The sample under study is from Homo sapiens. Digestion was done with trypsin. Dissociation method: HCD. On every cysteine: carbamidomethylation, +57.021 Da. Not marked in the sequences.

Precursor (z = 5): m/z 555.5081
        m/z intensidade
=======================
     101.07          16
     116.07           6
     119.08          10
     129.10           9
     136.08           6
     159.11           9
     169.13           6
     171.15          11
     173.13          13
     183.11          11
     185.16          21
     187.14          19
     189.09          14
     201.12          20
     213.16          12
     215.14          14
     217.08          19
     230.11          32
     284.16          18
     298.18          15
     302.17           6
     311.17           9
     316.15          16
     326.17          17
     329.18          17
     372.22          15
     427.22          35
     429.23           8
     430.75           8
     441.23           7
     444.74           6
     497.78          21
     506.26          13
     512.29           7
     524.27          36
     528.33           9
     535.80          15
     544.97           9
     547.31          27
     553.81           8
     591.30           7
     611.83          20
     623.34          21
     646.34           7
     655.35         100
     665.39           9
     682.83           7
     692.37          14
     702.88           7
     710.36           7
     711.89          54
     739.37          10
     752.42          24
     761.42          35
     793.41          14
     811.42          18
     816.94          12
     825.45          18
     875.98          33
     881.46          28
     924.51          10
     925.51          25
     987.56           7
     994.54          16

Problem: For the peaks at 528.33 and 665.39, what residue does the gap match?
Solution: gap=137.06; residue=histidine (H); residue mass=137.06

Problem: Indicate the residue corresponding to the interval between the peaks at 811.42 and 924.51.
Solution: Gap 113.09: leucine or isoleucine (L/I), residue mass 113.08.

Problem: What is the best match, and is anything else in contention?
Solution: TPLDPVSTIVTQVLSEVIESHRPQK 0.95

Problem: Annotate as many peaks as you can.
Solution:
101.07: immonium Q
129.10: y1-H2O
173.13: internal VT-CO
183.11: internal VT-H2O
185.16: internal IV-CO
187.14: internal TI-CO
189.09: internal ST
201.12: internal VT
213.16: internal IV
215.14: internal TI
217.08: internal SE
230.11: internal TQ
284.16: internal PVS
302.17: internal STI
311.17: internal VTQ-H2O
316.15: internal SEV
326.17: internal PLD
329.18: internal VTQ
372.22: y3
427.22: b4
429.23: internal VLSE
441.23: y7++
497.78: y8++
506.26: b5-H2O
524.27: b5
528.33: y4
547.31: y9++
611.83: y10++
623.34: b6
646.34: y11-H2O++
655.35: y11++
665.39: y5
692.37: b7-H2O
702.88: y12-H2O++
711.89: y12++
752.42: y6
761.42: y13++
793.41: b8-H2O
811.42: b8
816.94: y14-NH3++
825.45: y14++
875.98: y15++
881.46: y7
924.51: b9
925.51: y16++
994.54: y8

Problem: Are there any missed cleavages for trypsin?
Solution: The peptide contains none.

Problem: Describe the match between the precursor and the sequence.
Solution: Error in ppm: +0.7 (calculated m/z 555.5077).